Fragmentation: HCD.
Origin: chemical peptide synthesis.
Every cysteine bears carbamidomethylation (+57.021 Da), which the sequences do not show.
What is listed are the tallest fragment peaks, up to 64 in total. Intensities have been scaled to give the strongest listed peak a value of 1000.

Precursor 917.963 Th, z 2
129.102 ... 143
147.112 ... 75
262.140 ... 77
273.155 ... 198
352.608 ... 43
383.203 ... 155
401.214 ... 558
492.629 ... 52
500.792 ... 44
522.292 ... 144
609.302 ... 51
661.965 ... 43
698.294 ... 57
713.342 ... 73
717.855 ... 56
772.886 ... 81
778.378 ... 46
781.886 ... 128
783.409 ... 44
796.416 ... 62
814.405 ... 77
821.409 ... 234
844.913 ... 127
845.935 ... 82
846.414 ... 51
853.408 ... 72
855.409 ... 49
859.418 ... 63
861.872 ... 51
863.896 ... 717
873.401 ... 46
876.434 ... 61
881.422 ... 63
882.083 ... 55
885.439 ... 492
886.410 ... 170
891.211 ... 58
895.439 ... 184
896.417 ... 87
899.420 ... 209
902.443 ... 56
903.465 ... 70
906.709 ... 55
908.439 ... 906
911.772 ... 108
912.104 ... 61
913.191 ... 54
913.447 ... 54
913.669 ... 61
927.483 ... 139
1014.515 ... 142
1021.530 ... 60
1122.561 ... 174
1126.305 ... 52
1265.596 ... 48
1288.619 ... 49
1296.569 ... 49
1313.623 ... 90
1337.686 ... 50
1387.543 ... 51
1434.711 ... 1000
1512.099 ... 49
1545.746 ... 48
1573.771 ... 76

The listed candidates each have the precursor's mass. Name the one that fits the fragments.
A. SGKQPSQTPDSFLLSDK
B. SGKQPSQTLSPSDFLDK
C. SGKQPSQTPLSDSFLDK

The peptide is SGKQPSQTLSPSDFLDK (B). How many b and y ions match? 13 for A, 19 for B and 15 for C.

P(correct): 0.99
Fragment matches: 129.102 is y1-18, 147.112 is y1, 262.140 is y2, 273.155 is b3, 383.203 is b4-18, 401.214 is b4, 522.292 is y4, 717.855 is y13^2, 772.886 is y14-18^2, 778.378 is b15-18^2, 781.886 is y14^2, 814.405 is b8, 821.409 is y7, 844.913 is b16^2, 845.935 is y15^2, 908.439 is y8, 927.483 is b9, 1014.515 is b10, 1021.530 is y9, 1122.561 is y10, 1313.623 is b13, 1434.711 is y13, 1545.746 is y14-17, 1573.771 is b15